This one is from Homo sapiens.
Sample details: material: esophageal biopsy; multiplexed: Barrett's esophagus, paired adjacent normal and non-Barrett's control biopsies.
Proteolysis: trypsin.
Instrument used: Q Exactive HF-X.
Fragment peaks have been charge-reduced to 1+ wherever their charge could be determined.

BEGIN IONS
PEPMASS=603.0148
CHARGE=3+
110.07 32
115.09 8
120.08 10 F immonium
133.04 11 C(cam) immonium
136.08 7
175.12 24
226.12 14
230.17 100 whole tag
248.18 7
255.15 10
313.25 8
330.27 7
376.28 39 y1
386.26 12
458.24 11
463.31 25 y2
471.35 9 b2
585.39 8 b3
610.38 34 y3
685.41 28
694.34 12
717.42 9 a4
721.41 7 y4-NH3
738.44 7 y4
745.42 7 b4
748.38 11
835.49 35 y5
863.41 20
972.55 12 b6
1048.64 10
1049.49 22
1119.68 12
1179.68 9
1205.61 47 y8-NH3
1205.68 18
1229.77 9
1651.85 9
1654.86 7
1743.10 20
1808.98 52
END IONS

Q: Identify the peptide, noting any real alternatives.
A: {"IK(tmt)NC(cam)LNPQFSK(tmt)": "near certain, 99%"}

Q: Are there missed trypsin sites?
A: Missed cleavages: 1; C-terminal to K2.